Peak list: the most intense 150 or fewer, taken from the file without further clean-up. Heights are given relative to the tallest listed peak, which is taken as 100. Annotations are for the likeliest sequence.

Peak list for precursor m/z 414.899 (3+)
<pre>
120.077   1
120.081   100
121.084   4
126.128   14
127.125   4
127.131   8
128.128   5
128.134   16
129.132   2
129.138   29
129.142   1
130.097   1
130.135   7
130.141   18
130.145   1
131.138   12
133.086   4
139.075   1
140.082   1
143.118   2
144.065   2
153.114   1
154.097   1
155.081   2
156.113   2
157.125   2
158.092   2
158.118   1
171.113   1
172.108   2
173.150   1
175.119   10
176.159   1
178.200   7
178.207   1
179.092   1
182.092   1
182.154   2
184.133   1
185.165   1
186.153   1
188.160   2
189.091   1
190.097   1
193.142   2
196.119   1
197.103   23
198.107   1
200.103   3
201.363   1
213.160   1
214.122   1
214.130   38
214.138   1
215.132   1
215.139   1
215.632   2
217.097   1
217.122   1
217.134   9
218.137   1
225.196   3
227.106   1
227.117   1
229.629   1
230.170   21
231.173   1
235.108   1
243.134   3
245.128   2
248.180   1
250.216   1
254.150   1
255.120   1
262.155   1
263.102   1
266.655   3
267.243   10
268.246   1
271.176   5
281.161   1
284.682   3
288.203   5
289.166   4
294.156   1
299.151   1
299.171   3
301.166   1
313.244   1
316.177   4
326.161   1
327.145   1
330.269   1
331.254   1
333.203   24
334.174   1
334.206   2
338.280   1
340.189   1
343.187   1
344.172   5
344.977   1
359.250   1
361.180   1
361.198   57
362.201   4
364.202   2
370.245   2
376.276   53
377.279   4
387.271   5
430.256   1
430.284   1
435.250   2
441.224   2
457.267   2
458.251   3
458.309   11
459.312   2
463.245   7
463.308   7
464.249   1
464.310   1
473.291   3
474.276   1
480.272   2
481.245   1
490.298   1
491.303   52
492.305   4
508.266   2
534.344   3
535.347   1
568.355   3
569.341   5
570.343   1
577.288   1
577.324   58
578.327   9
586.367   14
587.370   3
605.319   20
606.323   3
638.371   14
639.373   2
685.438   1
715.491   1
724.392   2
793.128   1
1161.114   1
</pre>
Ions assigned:
mz,ion
376.276,y1 +K(tmt)
491.303,y2 +D
638.371,y3 +F
214.130,b2 +GR
361.198,b3 +F
458.251,b4 +P
229.629,b4²⁺
605.319,b5 +F
359.250,y1-NH3
473.291,y2-H2O
474.276,y2-NH3
196.119,b2-H2O
197.103,b2-NH3
343.187,b3-H2O
344.172,b3-NH3
441.224,b4-NH3
294.156,b5-H2O²⁺
333.203,a3
430.256,a4
577.324,a5
217.134,internal FP-CO
235.108,internal FD-CO
245.128,internal FP
263.102,internal FD
120.081,immonium F
230.170,tag ion
126.128,reporter ion
127.125,reporter ion
127.131,reporter ion
128.128,reporter ion
128.134,reporter ion
129.132,reporter ion
129.138,reporter ion
129.142,reporter ion
130.135,reporter ion
130.141,reporter ion
130.145,reporter ion
131.138,reporter ion
121.084,immonium F M+1
198.107,b2-NH3 M+1
215.132,b2 M+1
218.137,internal FP-CO M+1
231.173,tag ion M+1
334.206,a3 M+1
362.201,b3 M+1
377.279,y1 M+1
492.305,y2 M+1
578.327,a5 M+1
606.323,b5 M+1
639.373,y3 M+1
Peptide call: GRFPFFDK(tmt), probability 0.99
PTMs: a TMT 6/10/11-plex tag on K8
Calculated mass: 1241.6760 Da
Matched intensity: 75%
Cleavages seen: 6 of 7
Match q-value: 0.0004
Protein: Cytochrome P450, family 2, subfamily c, polypeptide 67 (Cyp2c67, Q569X9)
Location: 98-105
Organism: Mus musculus
Precursor neutral mass: 1241.675 Da
Residues the ladder does not order: G1-R2

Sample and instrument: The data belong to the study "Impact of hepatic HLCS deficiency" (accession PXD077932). Sample source (organism): Mus musculus. Experimental condition: run type: fraction series; material: liver; genotype: Hlcs floxed; time: 24 h fasted; tmt mix: eGFP-injected control and iCre-injected Hlcs liver knockout; fraction: 10. Enzyme: trypsin. Note that the data were acquired on Orbitrap Fusion Lumos with HCD fragmentation.